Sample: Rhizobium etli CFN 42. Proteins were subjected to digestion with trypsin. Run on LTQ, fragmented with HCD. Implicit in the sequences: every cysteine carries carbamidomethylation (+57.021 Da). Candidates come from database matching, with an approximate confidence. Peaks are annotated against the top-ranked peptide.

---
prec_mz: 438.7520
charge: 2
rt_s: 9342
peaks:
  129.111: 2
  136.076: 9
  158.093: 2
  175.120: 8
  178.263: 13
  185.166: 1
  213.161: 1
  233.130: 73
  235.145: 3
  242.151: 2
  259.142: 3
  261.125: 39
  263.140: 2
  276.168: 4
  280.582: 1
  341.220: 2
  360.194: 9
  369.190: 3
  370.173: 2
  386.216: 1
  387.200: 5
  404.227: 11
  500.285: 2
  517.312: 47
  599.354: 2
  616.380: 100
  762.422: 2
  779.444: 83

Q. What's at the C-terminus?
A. Arginine [R].

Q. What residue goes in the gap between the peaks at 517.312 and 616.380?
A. A residue mass of 99.068, that of valine (V), matches the observed gap of 99.068.

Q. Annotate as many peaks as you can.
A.
ion	m/z
y1 +R	175.120
y2 +T	276.168
y3 +Q	404.227
y4 +I	517.312
y5 +V	616.380
y6 +Y	779.444
b2 +PY	261.125
b3 +V	360.194
y1-NH3	158.093
y2-NH3	259.142
y3-H2O	386.216
y3-NH3	387.200
y4-NH3	500.285
y5-NH3	599.354
y6-NH3	762.422
a2	233.130
internal VI-CO	185.166
internal VI	213.161
internal YV-CO	235.145
internal IQ	242.151
internal YV	263.140
internal VIQ	341.220
imm. Y	136.076

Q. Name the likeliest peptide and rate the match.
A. PYVIQTR
Match confidence: near certain
Alternatives: none

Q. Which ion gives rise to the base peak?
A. The ion y5 accounts for m/z 616.380: the last 5 residues (VIQTR), charge 1+.

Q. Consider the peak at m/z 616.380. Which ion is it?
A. The ion observed at m/z 616.380 is y5. It represents the last 5 residues (VIQTR), charge 1+.

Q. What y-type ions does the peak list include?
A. y1, y2, y3, y4, y5 and y6.

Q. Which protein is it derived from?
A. Beta-ketothiolase (phbAch, Q2K324), residues 202 to 208.